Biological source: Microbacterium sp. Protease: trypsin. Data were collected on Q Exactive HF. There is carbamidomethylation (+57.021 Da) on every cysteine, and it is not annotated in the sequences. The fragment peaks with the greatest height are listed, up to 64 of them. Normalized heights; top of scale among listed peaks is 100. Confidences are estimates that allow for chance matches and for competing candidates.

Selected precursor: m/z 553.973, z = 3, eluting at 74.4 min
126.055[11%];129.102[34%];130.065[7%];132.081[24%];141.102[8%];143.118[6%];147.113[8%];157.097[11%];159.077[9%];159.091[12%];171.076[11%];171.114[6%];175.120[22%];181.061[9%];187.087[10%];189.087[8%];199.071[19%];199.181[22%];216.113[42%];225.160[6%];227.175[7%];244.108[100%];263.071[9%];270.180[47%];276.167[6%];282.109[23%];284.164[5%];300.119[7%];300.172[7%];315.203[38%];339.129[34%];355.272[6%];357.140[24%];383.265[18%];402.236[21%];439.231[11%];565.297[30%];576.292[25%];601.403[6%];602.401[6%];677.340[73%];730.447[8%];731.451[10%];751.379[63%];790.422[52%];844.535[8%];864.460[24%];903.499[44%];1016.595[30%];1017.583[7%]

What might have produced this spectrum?
  ESTGLGVLLITHYTR	confident

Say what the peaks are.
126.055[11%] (?);129.102[34%] (?);130.065[7%] (?);132.081[24%] (?);141.102[8%] (?);143.118[6%] (?);147.113[8%] (?);157.097[11%] (?);159.077[9%] (?);159.091[12%] (?);171.076[11%] (?);171.114[6%] (?);175.120[22%] (y1);181.061[9%] (?);187.087[10%] (?);189.087[8%] (a2);199.071[19%] (b2-H2O);199.181[22%] (?);216.113[42%] (?);225.160[6%] (?);227.175[7%] (?);244.108[100%] (?);263.071[9%] (?);270.180[47%] (internal-LGV);276.167[6%] (y2);282.109[23%] (?);284.164[5%] (?);300.119[7%] (b3-H2O);300.172[7%] (?);315.203[38%] (?);339.129[34%] (?);355.272[6%] (?);357.140[24%] (b4-H2O);383.265[18%] (internal-LGVL);402.236[21%] (?);439.231[11%] (y3);565.297[30%] (?);576.292[25%] (y4);601.403[6%] (?);602.401[6%] (?);677.340[73%] (y5);730.447[8%] (?);731.451[10%] (?);751.379[63%] (?);790.422[52%] (y6);844.535[8%] (?);864.460[24%] (?);903.499[44%] (y7);1016.595[30%] (y8);1017.583[7%] (?)
Likely co-fragmented peptide: GWIWYSPAK (2+, m/z 554.28): y1 147.11, b2 244.11, y3 315.20, y4 402.24, y5 565.30, y6 751.38, y7 864.46